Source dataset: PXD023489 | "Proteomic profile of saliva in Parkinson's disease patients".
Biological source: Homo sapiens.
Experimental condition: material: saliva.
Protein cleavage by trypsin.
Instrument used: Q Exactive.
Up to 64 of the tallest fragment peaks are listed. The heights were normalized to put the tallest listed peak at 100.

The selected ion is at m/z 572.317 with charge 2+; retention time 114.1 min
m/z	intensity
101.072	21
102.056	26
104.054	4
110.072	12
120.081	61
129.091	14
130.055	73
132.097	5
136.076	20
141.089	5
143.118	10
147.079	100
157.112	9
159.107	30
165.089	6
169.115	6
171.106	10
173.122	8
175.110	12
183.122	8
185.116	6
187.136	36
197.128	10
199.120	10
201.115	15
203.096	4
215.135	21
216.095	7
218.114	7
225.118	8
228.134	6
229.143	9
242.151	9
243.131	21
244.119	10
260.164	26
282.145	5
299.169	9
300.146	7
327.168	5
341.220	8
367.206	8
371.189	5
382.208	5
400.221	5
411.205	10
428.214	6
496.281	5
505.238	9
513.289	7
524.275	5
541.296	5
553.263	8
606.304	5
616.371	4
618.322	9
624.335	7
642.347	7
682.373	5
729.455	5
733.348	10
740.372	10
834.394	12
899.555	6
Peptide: TLQGLEIELQ - low; TIQGLEIELQ - low
The sequence fits with Ile and with Leu.
Annotated peaks under the best match:
147.079 y1+
260.164 y2+
215.135 b2+
400.221 b4+
642.347 b6+
242.151 y2-H2O+
243.131 y2-NH3+
371.189 y3-H2O+
197.128 b2-H2O+
382.208 b4-H2O+
496.281 b5-NH3+
624.335 b6-H2O+
428.214 internal QGLE
101.072 imm Q
102.056 imm E